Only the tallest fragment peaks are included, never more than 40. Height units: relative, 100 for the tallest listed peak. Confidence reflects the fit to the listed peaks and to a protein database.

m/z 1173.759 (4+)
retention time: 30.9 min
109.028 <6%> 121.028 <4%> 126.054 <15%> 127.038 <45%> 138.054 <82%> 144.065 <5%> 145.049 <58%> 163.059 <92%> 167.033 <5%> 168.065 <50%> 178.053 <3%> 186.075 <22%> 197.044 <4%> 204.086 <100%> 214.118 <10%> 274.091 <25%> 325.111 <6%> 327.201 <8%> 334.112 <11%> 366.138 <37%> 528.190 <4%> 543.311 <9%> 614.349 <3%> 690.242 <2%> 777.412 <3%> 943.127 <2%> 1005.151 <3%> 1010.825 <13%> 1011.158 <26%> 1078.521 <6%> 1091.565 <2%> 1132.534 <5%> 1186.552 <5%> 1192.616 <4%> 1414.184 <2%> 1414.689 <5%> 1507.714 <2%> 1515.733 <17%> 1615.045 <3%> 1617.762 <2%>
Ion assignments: 204.086 [HexNAc]; 138.054 [HexNAc fragment]; 168.065 [HexNAc-2H2O]; 366.138 [HexHexNAc]; 1011.158 [Y1+++ iso1]; 186.075 [HexNAc-H2O]; 1515.733 [Y1++]; 1010.825 [Y1+++]; 214.118 [b2+]; 543.311 [y5+]; 327.201 [b3+]; 1078.521 [Y2+++]; 144.065 [HexNAc fragment]; 1414.689 [Y0++ iso1]; 1186.552 [Y4+++]; 1132.534 [Y3+++]; 1192.616 [y12+]; 528.190 [Hex2HexNAc]; 777.412 [y7+]; 614.349 [y6+]; 943.127 [Y0+++]; 1617.762 [b15-H2O+]; 1091.565 [y11+]; 1414.184 [Y0++]
Proposed sequence: VNLLAANTHNTSMHMTGSGIYAPEAVK with an N-glycan of about 1865 Da, composition not settled
Certainty: 90%
Observed mass: 4691.007 Da

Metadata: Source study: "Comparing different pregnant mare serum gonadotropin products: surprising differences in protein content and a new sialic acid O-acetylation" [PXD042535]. The analysed material came from Equus caballus. Protease: trypsin. The mass spectrometer was Q Exactive.